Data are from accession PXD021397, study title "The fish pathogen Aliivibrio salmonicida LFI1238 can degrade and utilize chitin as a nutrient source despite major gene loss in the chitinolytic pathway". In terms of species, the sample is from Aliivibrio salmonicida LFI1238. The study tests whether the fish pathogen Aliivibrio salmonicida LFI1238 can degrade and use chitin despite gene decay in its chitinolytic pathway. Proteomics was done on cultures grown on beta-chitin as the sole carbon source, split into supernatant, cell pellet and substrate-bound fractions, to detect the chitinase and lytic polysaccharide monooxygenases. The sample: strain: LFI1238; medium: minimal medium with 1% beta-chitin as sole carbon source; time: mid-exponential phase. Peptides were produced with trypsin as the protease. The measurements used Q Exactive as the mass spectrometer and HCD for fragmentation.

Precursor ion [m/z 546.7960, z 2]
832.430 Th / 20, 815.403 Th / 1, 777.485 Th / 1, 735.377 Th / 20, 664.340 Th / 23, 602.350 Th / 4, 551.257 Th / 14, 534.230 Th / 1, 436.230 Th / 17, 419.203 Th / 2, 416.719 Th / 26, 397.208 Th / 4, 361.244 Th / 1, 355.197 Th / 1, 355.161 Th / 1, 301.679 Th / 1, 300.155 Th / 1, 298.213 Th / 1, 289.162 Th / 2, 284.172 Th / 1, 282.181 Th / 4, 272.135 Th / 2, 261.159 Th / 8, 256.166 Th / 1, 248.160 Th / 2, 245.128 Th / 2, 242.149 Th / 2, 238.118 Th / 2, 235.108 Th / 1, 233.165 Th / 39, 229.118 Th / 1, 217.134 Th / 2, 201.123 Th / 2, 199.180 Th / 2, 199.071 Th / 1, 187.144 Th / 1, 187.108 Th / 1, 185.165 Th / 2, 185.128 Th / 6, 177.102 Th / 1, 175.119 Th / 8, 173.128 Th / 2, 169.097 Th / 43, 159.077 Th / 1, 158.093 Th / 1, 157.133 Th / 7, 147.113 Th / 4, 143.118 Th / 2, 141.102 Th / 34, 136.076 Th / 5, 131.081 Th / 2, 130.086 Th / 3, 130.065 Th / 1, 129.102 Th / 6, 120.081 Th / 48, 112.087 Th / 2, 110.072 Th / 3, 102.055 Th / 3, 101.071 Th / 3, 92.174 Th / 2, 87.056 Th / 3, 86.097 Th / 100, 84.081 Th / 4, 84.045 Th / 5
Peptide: IFPAIDFNR (prob. 99%)
PTMs: none
Precursor mass error: +1.0 ppm
Organism: Aliivibrio salmonicida
Measured neutral mass: 1091.577 Da
Order not fixed by the main ion series: I1-F2
Interpreted peaks:
832.430 Th / 20 = y7, 815.403 Th / 1 = y7-17, 777.485 Th / 1 = unknown, 735.377 Th / 20 = y6, 664.340 Th / 23 = y5, 602.350 Th / 4 = unknown, 551.257 Th / 14 = y4, 534.230 Th / 1 = y4-17, 436.230 Th / 17 = y3, 419.203 Th / 2 = y3-17, 416.719 Th / 26 = y7^2, 397.208 Th / 4 = int PAID, 361.244 Th / 1 = unknown, 355.197 Th / 1 = unknown, 355.161 Th / 1 = unknown, 301.679 Th / 1 = unknown, 300.155 Th / 1 = int AID, 298.213 Th / 1 = unknown, 289.162 Th / 2 = y2, 284.172 Th / 1 = unknown, 282.181 Th / 4 = int PAI, 272.135 Th / 2 = y2-17, 261.159 Th / 8 = b2, 256.166 Th / 1 = unknown, 248.160 Th / 2 = unknown, 245.128 Th / 2 = int FP, 242.149 Th / 2 = unknown, 238.118 Th / 2 = unknown, 235.108 Th / 1 = unknown, 233.165 Th / 39 = a2, 229.118 Th / 1 = int ID, 217.134 Th / 2 = int FP-28, 201.123 Th / 2 = int ID-28, 199.180 Th / 2 = unknown, 199.071 Th / 1 = unknown, 187.144 Th / 1 = unknown, 187.108 Th / 1 = unknown, 185.165 Th / 2 = unknown, 185.128 Th / 6 = int AI, 177.102 Th / 1 = unknown, 175.119 Th / 8 = y1, 173.128 Th / 2 = unknown, 169.097 Th / 43 = int PA, 159.077 Th / 1 = unknown, 158.093 Th / 1 = y1-17, 157.133 Th / 7 = int AI-28, 147.113 Th / 4 = unknown, 143.118 Th / 2 = unknown, 141.102 Th / 34 = int PA-28, 136.076 Th / 5 = unknown, 131.081 Th / 2 = unknown, 130.086 Th / 3 = unknown, 130.065 Th / 1 = unknown, 129.102 Th / 6 = unknown, 120.081 Th / 48 = Imm-F, 112.087 Th / 2 = Imm-R-17, 110.072 Th / 3 = unknown, 102.055 Th / 3 = unknown, 101.071 Th / 3 = unknown, 92.174 Th / 2 = unknown, 87.056 Th / 3 = Imm-N, 86.097 Th / 100 = Imm-L/I, 84.081 Th / 4 = unknown, 84.045 Th / 5 = unknown